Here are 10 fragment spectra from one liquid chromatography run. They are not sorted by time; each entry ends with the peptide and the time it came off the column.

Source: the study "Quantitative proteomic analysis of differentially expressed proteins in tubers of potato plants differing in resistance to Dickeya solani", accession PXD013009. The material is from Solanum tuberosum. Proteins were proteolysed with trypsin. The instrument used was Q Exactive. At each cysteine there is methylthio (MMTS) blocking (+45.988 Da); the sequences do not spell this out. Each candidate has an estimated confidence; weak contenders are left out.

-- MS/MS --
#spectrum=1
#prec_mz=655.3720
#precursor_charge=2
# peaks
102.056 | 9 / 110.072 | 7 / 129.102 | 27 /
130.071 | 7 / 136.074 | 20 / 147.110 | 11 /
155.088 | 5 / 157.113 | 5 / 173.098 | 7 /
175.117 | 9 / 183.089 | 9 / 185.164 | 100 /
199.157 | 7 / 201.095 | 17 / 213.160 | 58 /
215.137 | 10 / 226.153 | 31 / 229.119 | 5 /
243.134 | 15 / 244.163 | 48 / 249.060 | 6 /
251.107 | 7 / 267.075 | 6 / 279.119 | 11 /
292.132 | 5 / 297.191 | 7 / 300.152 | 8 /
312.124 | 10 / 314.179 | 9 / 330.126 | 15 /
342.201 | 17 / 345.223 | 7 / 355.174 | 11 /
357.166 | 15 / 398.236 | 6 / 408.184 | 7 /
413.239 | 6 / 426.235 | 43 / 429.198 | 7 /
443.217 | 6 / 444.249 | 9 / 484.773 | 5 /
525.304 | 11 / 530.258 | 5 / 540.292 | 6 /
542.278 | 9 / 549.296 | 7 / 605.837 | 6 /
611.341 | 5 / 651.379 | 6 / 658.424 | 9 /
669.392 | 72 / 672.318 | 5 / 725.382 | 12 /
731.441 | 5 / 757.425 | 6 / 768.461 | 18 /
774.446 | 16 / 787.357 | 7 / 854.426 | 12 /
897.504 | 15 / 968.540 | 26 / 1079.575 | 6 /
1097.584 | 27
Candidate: VLEAEVPKAEPK
Chance of being right: 0.99
Interpreted peaks: {"immonium E": 102.056, "y1-H2O": 129.102, "y1": 147.110, "a2": 185.164, "b2": 213.160, "internal LE-CO": 215.137, "y2-H2O": 226.153, "internal EV": 229.119, "internal LE": 243.134, "y2": 244.163, "internal PKA": 297.191, "b3": 342.201, "b4": 413.239, "y4-H2O": 426.235, "internal EAEV": 429.198, "internal LEAE": 443.217, "y4": 444.249, "y9++": 484.773, "y10-H2O++": 540.292, "b5": 542.278, "y10++": 549.296, "y11++": 605.837, "y6-H2O": 651.379, "y6": 669.392, "y7": 768.461, "y8": 897.504, "y9": 968.540, "y10-H2O": 1079.575, "y10": 1097.584}
Eluted at 39.0 min

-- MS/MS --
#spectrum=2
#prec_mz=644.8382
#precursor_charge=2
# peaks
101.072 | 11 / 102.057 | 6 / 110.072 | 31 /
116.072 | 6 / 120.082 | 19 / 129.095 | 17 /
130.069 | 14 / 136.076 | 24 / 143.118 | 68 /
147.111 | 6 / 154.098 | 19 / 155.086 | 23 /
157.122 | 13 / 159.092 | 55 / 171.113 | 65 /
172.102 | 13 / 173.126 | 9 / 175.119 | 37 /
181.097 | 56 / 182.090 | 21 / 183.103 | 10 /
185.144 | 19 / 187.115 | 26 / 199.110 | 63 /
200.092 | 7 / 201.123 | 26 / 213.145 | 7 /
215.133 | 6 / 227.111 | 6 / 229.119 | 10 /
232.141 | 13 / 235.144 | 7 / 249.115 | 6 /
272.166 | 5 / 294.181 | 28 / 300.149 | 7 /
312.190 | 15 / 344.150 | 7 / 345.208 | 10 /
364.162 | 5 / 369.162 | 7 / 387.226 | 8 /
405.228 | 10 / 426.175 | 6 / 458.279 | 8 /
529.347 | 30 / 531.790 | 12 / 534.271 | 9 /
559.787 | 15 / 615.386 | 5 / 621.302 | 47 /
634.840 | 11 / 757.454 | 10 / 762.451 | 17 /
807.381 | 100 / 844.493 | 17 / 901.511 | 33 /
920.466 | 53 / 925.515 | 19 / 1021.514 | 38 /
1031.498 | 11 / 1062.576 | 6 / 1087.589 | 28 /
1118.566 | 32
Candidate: AVPTIWSEVMR
Chance of being right: 0.99
Interpreted peaks: {"a2": 143.118, "immonium W": 159.092, "b2": 171.113, "y1": 175.119, "internal PTI-H2O": 294.181, "internal PTI": 312.190, "y3": 405.228, "y4": 534.271, "y9++": 559.787, "y5": 621.302, "y6": 807.381, "y7": 920.466, "y8": 1021.514, "y9": 1118.566}
Probably mixed in: QAWGSLDALIGR (2+), giving y2 232.141, y5 529.347, y7 757.454, y8 844.493, y9 901.511, y10 1087.589
Eluted at 104.7 min

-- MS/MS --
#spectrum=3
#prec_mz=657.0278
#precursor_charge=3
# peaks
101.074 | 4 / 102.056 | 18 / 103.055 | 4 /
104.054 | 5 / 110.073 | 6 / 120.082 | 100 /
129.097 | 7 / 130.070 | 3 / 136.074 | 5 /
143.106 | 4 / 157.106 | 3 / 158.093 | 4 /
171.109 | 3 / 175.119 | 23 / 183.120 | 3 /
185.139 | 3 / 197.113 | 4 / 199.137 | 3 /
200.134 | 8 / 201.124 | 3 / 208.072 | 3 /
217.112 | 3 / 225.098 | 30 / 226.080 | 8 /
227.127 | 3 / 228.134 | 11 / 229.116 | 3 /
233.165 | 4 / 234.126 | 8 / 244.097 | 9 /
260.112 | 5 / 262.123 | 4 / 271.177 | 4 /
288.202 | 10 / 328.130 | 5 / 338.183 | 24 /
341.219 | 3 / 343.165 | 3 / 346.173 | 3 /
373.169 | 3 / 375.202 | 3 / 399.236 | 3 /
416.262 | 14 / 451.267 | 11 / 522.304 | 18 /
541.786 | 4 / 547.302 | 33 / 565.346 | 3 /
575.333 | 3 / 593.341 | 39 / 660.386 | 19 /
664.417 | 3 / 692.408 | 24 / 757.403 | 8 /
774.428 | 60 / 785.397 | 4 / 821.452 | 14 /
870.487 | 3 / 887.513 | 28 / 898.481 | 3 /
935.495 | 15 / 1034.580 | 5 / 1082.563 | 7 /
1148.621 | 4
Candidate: SHILAAVENFLNLMQIR
Chance of being right: 0.99
Interpreted peaks: {"immonium E": 102.056, "immonium M": 104.054, "immonium H": 110.073, "immonium F": 120.082, "y1-NH3": 158.093, "y1": 175.119, "b2": 225.098, "internal LN": 228.134, "y2-NH3": 271.177, "y2": 288.202, "b3": 338.183, "internal LNL": 341.219, "internal NFL": 375.202, "y3-NH3": 399.236, "y3": 416.262, "b4": 451.267, "b5": 522.304, "b10++": 541.786, "y4": 547.302, "a6": 565.346, "b6-H2O": 575.333, "b6": 593.341, "y5": 660.386, "a7": 664.417, "b7": 692.408, "y6-NH3": 757.403, "y6": 774.428, "b8": 821.452, "y7-NH3": 870.487, "y7": 887.513, "b9": 935.495, "y8": 1034.580, "b10": 1082.563, "y9": 1148.621}
Eluted at 159.6 min

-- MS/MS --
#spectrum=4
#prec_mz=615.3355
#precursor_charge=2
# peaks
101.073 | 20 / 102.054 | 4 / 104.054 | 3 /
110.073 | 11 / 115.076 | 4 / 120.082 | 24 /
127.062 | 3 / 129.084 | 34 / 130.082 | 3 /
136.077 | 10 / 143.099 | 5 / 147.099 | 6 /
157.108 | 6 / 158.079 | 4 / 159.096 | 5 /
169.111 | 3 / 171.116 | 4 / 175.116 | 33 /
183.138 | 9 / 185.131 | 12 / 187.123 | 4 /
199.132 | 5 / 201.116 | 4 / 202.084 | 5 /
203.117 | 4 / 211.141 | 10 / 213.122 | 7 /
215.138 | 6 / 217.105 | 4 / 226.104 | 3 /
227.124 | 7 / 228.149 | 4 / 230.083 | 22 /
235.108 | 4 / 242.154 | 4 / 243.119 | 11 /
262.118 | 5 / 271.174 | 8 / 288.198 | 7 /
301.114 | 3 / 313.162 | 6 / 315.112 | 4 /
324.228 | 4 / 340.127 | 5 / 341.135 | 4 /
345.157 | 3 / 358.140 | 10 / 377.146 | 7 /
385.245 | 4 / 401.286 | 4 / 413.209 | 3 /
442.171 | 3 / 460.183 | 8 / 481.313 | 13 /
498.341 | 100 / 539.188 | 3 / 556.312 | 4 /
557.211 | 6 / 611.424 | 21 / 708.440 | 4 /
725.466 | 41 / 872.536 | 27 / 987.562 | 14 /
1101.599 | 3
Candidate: GANDFNIPIIR
Chance of being right: 0.99
Interpreted peaks: {"a2": 101.073, "immonium F": 120.082, "y1-H2O": 157.108, "y1": 175.116, "internal FN": 262.118, "y2-NH3": 271.174, "y2": 288.198, "internal AND": 301.114, "internal IPI": 324.228, "b4-H2O": 340.127, "b4": 358.140, "internal NDF": 377.146, "y3": 401.286, "y4-NH3": 481.313, "y4": 498.341, "y5": 611.424, "y6-NH3": 708.440, "y6": 725.466, "y7": 872.536, "y8": 987.562, "y9": 1101.599}
Eluted at 91.4 min

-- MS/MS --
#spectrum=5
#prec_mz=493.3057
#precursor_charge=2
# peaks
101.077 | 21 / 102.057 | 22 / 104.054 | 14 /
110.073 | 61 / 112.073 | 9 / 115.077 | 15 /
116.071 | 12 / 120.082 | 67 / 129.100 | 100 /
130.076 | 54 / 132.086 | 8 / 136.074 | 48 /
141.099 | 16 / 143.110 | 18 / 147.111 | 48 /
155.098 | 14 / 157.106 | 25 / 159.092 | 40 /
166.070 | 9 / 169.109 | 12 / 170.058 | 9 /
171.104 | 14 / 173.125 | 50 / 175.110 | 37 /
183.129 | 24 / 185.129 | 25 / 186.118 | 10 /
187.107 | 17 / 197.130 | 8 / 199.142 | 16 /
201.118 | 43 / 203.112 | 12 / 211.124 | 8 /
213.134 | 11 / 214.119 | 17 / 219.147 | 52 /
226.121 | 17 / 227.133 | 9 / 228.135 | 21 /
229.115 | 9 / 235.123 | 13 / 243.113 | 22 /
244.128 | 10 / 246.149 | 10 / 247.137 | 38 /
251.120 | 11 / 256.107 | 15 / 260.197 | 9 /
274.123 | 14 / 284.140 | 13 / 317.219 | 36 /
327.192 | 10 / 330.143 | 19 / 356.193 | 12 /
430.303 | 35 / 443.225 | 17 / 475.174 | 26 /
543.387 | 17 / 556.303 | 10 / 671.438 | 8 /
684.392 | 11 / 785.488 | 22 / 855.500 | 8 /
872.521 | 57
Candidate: ISNQIIGLK
Chance of being right: 0.99
Interpreted peaks: {"y1": 147.111, "y2": 260.197, "y3": 317.219, "internal SNQ": 330.143, "internal NQI": 356.193, "y4": 430.303, "b4": 443.225, "y5": 543.387, "y6": 671.438, "y7": 785.488, "y8-NH3": 855.500, "y8": 872.521}
Eluted at 58.4 min

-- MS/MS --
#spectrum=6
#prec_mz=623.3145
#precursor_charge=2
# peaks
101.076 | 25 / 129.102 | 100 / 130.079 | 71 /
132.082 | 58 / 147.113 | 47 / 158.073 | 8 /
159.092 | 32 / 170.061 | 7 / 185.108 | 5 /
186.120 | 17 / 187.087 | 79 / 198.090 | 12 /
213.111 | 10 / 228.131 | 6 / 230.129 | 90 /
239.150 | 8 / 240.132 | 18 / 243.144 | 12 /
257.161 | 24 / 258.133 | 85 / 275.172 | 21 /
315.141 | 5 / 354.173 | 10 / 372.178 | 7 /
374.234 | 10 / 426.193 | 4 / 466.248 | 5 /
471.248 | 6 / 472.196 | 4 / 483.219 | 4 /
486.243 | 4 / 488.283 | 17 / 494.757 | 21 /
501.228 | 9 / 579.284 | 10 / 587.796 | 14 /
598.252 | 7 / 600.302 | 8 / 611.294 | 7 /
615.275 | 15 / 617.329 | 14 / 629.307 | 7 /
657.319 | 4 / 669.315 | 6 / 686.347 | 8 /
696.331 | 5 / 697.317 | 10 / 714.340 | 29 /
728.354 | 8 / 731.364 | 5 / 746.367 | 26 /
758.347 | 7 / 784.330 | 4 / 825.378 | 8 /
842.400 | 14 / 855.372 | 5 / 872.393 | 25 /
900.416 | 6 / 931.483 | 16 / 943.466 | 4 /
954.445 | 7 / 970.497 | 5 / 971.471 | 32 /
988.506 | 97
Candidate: AWGGKEENVQK
Chance of being right: 0.99
Interpreted peaks: {"y1-H2O": 129.102, "y1": 147.113, "immonium W": 159.092, "a2": 230.129, "internal GGK": 243.144, "y2-H2O": 257.161, "y2": 275.172, "b3": 315.141, "y3": 374.234, "y8++": 466.248, "y9-NH3++": 486.243, "y4": 488.283, "y9++": 494.757, "internal KEEN": 501.228, "y10-NH3++": 579.284, "y10++": 587.796, "y5-NH3": 600.302, "b6-H2O": 611.294, "y5": 617.329, "b6": 629.307, "y6-H2O": 728.354, "y6": 746.367, "b7": 758.347, "b8-NH3": 855.372, "b8": 872.393, "y8": 931.483, "a9": 943.466, "b9-NH3": 954.445, "y9-H2O": 970.497, "b9": 971.471, "y9": 988.506}
Eluted at 23.4 min

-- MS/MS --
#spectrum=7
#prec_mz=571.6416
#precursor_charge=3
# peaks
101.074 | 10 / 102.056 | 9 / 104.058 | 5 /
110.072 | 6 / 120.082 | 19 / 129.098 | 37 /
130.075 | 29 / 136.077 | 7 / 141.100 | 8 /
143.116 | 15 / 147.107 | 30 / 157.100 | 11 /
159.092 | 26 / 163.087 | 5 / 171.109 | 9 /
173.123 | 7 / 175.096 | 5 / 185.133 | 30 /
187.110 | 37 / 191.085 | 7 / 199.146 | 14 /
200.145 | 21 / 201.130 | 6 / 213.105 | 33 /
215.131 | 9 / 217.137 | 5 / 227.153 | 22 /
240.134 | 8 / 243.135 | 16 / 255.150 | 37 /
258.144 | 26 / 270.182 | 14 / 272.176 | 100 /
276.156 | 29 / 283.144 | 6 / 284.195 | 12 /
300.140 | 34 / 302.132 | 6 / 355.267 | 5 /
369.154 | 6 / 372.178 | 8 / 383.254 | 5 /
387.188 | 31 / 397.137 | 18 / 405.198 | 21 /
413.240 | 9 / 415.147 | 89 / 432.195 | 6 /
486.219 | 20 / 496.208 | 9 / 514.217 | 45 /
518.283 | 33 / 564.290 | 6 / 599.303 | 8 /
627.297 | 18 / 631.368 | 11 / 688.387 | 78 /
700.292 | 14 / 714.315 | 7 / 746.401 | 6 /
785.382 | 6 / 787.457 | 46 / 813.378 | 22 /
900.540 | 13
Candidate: WIPDSDVIVGIIEEK
Chance of being right: 0.99
Interpreted peaks: {"immonium E": 102.056, "immonium W": 159.092, "y2-H2O": 258.144, "internal IVG": 270.182, "a2": 272.176, "y2": 276.156, "internal GII": 284.195, "internal IEE": 372.178, "y3-H2O": 387.188, "y3": 405.198, "internal GIIE": 413.240, "internal PDSD": 415.147, "internal PDSDV": 514.217, "y4": 518.283, "internal PDSDVI": 627.297, "y5": 631.368, "y6": 688.387, "b6": 714.315, "a7": 785.382, "y7": 787.457, "b7": 813.378, "y8": 900.540}
Eluted at 124.7 min

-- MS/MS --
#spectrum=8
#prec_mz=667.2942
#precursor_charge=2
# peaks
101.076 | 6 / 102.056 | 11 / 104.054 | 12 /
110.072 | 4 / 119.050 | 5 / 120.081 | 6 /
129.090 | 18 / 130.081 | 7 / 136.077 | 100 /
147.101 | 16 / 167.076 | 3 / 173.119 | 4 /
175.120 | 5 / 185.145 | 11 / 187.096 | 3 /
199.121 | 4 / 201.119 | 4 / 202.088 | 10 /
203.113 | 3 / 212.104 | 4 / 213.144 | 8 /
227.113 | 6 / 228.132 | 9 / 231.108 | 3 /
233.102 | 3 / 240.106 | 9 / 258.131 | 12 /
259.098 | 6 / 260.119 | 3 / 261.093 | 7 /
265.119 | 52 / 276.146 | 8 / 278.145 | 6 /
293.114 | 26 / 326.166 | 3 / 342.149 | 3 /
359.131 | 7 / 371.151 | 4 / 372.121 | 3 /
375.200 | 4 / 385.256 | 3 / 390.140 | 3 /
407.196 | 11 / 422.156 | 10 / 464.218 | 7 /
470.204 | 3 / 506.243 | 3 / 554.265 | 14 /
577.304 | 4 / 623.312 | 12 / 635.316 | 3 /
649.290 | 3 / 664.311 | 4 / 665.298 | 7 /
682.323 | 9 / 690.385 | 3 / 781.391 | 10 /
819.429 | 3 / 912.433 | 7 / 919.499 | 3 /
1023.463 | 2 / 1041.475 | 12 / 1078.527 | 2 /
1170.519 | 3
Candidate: YEEMVQFMEK
Chance of being right: 0.99
Interpreted peaks: {"immonium E": 102.056, "immonium M": 104.054, "immonium F": 120.081, "immonium Y": 136.077, "a2": 265.119, "b2": 293.114, "internal VQF": 375.200, "y3": 407.196, "b3": 422.156, "internal MVQF": 506.243, "y4": 554.265, "y5-H2O": 664.311, "y5-NH3": 665.298, "y5": 682.323, "y6": 781.391, "y7": 912.433, "y8-H2O": 1023.463, "y8": 1041.475, "y9": 1170.519}
Eluted at 77.0 min

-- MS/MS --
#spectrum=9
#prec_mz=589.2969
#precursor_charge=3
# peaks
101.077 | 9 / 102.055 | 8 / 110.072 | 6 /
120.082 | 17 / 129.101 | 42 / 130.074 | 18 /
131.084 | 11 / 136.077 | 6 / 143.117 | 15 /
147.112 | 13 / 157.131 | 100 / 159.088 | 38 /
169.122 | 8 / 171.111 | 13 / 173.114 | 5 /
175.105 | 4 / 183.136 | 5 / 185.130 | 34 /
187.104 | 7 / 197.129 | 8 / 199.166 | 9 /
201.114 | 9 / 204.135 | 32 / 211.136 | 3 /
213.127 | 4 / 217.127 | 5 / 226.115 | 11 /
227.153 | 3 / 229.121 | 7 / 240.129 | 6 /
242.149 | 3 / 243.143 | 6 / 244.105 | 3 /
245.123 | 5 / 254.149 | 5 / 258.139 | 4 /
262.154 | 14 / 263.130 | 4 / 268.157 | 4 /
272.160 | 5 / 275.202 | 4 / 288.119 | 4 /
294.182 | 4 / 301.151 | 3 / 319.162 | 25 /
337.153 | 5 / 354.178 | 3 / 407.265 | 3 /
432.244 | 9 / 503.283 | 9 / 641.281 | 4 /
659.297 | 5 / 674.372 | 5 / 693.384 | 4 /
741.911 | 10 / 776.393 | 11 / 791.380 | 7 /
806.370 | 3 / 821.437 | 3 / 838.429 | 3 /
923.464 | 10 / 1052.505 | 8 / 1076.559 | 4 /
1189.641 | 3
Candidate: ALSAENKEFWSAIDGK
Chance of being right: 0.99
Interpreted peaks: {"immonium E": 102.055, "immonium F": 120.082, "y1-H2O": 129.101, "y1": 147.112, "a2": 157.131, "b2": 185.130, "y2-NH3": 187.104, "y2": 204.135, "y5-H2O++": 243.143, "b3-H2O": 254.149, "b3": 272.160, "internal SAE": 288.119, "y3-H2O": 301.151, "y3": 319.162, "y4": 432.244, "y5": 503.283, "y7": 776.393, "y14++": 791.380, "y8": 923.464, "y9": 1052.505}
Eluted at 82.9 min

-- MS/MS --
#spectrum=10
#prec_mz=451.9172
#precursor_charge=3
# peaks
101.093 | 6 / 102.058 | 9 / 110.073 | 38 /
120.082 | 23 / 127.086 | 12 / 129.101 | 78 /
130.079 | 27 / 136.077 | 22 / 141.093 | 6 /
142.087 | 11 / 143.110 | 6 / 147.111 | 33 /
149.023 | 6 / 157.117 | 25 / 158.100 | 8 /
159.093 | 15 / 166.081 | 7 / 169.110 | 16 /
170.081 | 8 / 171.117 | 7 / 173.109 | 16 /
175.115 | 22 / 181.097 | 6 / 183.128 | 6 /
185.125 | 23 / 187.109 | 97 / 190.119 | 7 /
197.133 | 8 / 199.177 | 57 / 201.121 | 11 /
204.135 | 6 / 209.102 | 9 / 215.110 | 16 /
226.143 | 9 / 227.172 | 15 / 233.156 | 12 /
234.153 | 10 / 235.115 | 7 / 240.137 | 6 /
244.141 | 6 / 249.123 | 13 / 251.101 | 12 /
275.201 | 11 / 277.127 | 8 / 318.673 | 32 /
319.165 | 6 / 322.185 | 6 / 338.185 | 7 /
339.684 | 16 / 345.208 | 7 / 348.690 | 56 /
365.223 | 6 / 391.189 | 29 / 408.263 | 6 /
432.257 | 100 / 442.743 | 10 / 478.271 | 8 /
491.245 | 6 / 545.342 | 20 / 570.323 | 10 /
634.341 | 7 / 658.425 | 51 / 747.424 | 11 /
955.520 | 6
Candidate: DVALAHLETEKK
Chance of being right: 0.99
Interpreted peaks: {"immonium H": 110.073, "y1-H2O": 129.101, "y1": 147.111, "a2": 187.109, "y7++": 442.743, "y10++": 570.323, "y5": 634.341, "y6": 747.424, "y8": 955.520}
Eluted at 40.1 min